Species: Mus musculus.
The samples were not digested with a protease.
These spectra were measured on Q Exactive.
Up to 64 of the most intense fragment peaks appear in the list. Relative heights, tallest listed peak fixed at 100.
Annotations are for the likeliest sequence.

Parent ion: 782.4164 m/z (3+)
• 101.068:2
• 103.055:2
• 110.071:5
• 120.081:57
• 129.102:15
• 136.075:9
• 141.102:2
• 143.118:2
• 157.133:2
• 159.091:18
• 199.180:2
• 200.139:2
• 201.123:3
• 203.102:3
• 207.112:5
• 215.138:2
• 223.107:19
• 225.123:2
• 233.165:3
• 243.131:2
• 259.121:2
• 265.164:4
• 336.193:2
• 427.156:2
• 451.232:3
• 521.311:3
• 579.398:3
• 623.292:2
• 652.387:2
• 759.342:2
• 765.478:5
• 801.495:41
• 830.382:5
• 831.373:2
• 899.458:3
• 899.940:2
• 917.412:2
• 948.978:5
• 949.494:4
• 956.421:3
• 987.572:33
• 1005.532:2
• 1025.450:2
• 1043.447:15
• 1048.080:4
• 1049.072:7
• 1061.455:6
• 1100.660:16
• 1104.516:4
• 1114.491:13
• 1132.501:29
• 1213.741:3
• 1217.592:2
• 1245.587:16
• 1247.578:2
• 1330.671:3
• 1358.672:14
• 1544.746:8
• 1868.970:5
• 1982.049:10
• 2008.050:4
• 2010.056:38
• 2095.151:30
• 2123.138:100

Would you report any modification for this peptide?
Yes. To report: acetylation on the N-terminus and carbamidomethylation on C3.

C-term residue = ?
Glycine, written G.

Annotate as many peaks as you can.
y(2) = 223.107 | y(3) = 336.193 | y(7) = 801.495 | y(8) = 987.572 | y(9) = 1100.660 | y(10) = 1213.741 | b(2) = 243.131 | b(6) = 759.342 | b(7) = 830.382 | b(8) = 917.412 | b(10) = 1061.455 | b(11) = 1132.501 | b(12) = 1245.587 | b(12)++ = 623.292 | b(13) = 1358.672 | b(14) = 1544.746 | b(16)++ = 899.458 | b(18) = 2010.056 | b(18)++ = 1005.532 | b(19) = 2123.138 | b(2)-H2O = 225.123 | b(9)-H2O = 956.421 | b(10)-H2O = 1043.447 | b(11)-H2O = 1114.491 | a(2) = 215.138 | a(12) = 1217.592 | a(13) = 1330.671 | a(18) = 1982.049 | a(19) = 2095.151 | PRVLL internal = 579.398 | imm F = 120.081 | imm W = 159.091

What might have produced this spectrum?
(+42.01)-SLC(+57.02)ERAASGSALLWPRVLLFG - 99%

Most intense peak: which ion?
The m/z 2123.138 peak is b(19), meaning the first 19 residues (SLCERAASGSALLWPRVLL), charge 1+.

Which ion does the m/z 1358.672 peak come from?
The ion observed at m/z 1358.672 is b(13). It represents the first 13 residues (SLCERAASGSALL), charge 1+.

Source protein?
Isoamyl acetate-hydrolyzing esterase 1 homolog (Iah1, Q9DB29), residues 2 to 22.

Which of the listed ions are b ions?
b2, b6, b7, b8, b10, b11, b12, b13, b14, b16, b18 and b19.